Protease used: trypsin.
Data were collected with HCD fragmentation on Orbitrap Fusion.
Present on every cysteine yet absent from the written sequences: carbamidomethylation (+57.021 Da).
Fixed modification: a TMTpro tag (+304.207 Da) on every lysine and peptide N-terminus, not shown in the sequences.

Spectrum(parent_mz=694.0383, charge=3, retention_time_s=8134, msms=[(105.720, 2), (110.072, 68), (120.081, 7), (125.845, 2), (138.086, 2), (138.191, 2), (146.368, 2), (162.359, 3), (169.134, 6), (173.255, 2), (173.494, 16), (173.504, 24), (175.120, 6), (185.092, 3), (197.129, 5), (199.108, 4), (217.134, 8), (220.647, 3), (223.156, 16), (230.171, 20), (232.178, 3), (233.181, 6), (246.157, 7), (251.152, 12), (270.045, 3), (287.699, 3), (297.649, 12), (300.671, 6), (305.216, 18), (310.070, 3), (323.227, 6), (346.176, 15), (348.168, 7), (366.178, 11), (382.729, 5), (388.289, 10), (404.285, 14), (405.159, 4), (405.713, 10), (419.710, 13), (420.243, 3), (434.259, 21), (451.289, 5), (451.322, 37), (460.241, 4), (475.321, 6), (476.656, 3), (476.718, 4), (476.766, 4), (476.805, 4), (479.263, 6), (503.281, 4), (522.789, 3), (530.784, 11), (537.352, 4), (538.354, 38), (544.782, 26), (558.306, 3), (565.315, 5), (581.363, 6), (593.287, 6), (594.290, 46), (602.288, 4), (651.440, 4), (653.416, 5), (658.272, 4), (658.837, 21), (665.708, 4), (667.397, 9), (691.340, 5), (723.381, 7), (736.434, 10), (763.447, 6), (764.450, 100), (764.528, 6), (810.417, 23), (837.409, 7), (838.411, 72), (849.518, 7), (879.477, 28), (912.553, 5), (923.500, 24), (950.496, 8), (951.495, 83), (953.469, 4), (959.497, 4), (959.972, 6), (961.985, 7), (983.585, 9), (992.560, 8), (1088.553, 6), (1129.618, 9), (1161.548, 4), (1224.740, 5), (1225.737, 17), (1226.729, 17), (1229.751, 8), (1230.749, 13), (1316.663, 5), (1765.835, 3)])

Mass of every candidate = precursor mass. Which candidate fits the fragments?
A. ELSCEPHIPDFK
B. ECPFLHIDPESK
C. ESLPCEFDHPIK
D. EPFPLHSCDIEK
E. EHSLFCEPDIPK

B: ECPFLHIDPESK. Matches among the b and y ions: 2 for A, 18 for B, 2 for C, 2 for D and 2 for E.

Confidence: confident
Annotated peaks: 451.322 (y1), 538.354 (y2), 667.397 (y3), 764.450 (y4), 382.729 (y4^2+), 879.477 (y5), 992.560 (y6), 1129.618 (y7), 565.315 (y7^2+), 434.259 (b1), 594.290 (b2), 691.340 (b3), 838.411 (b4), 951.495 (b5), 1088.553 (b6), 544.782 (b6^2+), 1316.663 (b8), 658.837 (b8^2+), 810.417 (a4), 923.500 (a5), 223.156 (int(LH-CO)), 251.152 (int(LH)), 366.178 (int(HID)), 405.159 (int(CPF)), 479.263 (int(LHID)), 723.381 (int(PFLHID)), 110.072 (imm. H), 120.081 (imm. F), 305.216 (whole tag)
Likely interfering peptide: VAFNISK (2+, m/z 693.93): 475.321 (b2), 651.440 (y3), 736.434 (b4), 849.518 (b5), 912.553 (y5), 983.585 (y6)